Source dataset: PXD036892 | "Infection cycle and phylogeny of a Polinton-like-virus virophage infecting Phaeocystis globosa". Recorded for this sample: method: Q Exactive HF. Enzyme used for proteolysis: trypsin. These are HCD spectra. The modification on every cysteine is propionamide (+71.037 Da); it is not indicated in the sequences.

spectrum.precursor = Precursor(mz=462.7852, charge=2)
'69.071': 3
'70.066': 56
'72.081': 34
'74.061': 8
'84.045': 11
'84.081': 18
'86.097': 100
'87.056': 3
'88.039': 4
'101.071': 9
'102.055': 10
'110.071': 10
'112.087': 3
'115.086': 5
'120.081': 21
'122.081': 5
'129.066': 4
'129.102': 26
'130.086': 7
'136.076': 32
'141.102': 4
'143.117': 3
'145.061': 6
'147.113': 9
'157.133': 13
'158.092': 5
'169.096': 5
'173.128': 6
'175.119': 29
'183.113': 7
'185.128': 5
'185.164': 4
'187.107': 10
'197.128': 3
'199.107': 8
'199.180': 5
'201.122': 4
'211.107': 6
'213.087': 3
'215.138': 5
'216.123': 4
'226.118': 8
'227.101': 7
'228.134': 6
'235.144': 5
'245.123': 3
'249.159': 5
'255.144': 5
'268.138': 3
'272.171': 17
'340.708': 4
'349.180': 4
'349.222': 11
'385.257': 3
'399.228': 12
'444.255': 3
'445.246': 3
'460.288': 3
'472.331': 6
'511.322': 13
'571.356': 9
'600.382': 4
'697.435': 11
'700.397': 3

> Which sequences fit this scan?
LNPQVVVR
Confidence: 0.95

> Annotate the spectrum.
imm. P: 70.066
imm. V: 72.081
imm. Q-NH3: 84.045
imm. L/I: 86.097
imm. N: 87.056
imm. Q: 101.071
imm. R-NH3: 112.087
y1-NH3: 158.092
y1: 175.119
b2-NH3: 211.107
int. PQ: 226.118
b2: 228.134
y6-NH3²⁺: 340.708
y6²⁺: 349.222
y5: 600.382
y6: 697.435

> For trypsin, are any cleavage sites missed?
There are none.

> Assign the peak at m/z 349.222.
m/z: 349.222 | Ion: y6²⁺ | Description: the last 6 residues (PQVVVR), charge 2+